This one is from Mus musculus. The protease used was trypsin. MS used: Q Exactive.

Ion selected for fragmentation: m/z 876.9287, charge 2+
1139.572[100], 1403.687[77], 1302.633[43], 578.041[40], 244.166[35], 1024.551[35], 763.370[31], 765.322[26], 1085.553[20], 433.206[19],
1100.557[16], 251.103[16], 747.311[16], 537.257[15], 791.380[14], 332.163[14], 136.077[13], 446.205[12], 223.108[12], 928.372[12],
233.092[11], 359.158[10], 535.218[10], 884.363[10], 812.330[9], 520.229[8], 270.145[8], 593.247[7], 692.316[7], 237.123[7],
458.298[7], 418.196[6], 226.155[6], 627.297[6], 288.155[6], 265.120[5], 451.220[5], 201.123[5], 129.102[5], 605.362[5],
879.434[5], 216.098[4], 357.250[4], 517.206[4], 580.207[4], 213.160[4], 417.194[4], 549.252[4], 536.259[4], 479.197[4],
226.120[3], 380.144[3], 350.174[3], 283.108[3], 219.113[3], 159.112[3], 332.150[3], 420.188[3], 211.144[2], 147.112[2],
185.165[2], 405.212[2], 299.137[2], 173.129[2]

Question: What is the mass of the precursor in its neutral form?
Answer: It is 1751.843 Da, since (m/z − 1.00728) × 2 gives that value.

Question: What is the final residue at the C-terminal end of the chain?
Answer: It is lysine (K).

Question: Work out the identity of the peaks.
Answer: y1 +K at 147.112 | y2 +P at 244.166 | y3 +I at 357.250 | y4 +T at 458.298 | y5 +F at 605.362 | y9 at 1024.551 | y10 +D at 1139.572 | y11 +Y at 1302.633 | y12 +T at 1403.687 | b2 +YS at 251.103 | b3 +V at 350.174 | b4 +T at 451.220 | y1-H2O at 129.102 | y2-H2O at 226.155 | b2-H2O at 233.092 | b3-H2O at 332.163 | b4-H2O at 433.206 | a2 at 223.108 | internal VT-CO at 173.129 | internal VT at 201.123 | internal IP at 211.144 | internal NT at 216.098 | internal TY-CO at 237.123 | internal TY at 265.120 | internal SVT-H2O at 270.145 | internal SVT at 288.155 | internal TYD at 380.144 | internal GFNT at 420.188 | imm Y at 136.077

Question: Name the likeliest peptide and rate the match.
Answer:
  YSVTYDGFNTFTIPK 0.99

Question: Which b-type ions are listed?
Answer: b2, b3 and b4.

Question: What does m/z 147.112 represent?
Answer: m/z 147.112 is y1: the last residue (K), charge 1+.

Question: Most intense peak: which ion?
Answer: The m/z 1139.572 peak is y10, meaning the last 10 residues (DGFNTFTIPK), charge 1+.